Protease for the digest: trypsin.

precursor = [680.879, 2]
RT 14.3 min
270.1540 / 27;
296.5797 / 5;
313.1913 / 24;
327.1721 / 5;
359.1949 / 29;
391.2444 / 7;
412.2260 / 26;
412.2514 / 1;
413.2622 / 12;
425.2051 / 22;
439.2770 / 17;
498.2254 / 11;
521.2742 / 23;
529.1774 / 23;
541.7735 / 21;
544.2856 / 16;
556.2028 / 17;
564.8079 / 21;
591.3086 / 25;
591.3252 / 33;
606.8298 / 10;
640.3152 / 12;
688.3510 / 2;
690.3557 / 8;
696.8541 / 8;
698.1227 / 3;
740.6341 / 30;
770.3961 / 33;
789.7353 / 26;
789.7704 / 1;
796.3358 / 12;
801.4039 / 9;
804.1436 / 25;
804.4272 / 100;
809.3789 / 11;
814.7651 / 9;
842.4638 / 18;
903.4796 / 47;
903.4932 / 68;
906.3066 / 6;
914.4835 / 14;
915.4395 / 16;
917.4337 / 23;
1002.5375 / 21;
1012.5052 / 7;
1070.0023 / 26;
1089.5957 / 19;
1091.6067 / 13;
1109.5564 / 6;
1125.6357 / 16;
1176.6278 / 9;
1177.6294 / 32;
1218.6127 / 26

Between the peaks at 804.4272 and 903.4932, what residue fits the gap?
Here the gap is 99.0660, a match for valine (V) with its residue mass of 99.0684.

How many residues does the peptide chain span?
Length: 13 residues.

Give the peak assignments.
| m/z | ion |
|---|---|
| 391.2444 | y3 |
| 591.3252 | y5 |
| 804.4272 | y7 |
| 903.4932 | y8 |
| 1089.5957 | y10 |
| 1176.6278 | y11 |
| 359.1949 | b4 |

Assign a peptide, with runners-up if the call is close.
  AISSVVNVAEMIK (almost certain)

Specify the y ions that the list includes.
y3, y5, y7, y8, y10 and y11.

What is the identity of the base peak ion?
The peak at m/z 804.4272 comes from y7, that is, the last 7 residues (NVAEMIK), charge 1+.

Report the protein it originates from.
DNA/RNA-binding protein Alba 2, putative (ALBA2, A0A0Z0A069), residues 48 to 60.

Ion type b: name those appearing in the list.
b4.